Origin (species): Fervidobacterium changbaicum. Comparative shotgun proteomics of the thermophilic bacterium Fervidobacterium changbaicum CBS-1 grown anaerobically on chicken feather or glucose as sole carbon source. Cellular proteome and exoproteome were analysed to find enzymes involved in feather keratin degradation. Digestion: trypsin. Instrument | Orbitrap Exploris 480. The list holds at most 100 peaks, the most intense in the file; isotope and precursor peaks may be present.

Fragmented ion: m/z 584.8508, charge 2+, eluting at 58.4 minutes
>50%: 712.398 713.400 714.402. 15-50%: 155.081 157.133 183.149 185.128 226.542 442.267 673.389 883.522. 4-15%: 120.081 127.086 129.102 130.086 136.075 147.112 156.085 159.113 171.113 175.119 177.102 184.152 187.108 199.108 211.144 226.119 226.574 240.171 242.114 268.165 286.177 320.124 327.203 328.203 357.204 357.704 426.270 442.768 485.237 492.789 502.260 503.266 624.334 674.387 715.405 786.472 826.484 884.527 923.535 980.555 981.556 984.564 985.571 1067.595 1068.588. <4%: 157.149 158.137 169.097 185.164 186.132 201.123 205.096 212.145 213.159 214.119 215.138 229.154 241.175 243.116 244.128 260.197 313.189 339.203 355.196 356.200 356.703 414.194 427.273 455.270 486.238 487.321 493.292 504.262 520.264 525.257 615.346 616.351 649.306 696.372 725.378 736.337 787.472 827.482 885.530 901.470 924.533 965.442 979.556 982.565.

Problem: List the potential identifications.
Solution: AITPLGEQVIK 0.99

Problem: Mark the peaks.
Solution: y1-H2O 129.102 | y1-NH3 130.086 | y1 147.112 | a2 157.133 | a2 isotope 158.137 | b2 185.128 | b2 isotope 186.132 | y2 260.197 | b3-H2O 268.165 | b3 286.177 | y8^2+ 442.267 | y8^2+ isotope 442.768 | y4 487.321 | y9^2+ 492.789 | y9^2+ isotope 493.292 | internal PLGEQV 624.334 | y6 673.389 | y6 isotope 674.387 | y7 786.472 | y7 isotope 787.472 | y8 883.522 | y8 isotope 884.527 | y8 2nd isotope 885.530 | y9 984.564 | y9 isotope 985.571

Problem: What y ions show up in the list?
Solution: y1, y2, y4, y6, y7, y8 and y9.

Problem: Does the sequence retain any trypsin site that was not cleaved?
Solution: Zero.

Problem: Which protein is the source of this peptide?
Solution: MarR family transcriptional regulator (CBS1_02130, A0ABX5QQG9), residues 105 to 115.

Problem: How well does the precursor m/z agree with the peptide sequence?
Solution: The calculated m/z comes out at 584.8504, for an error of +0.6 ppm.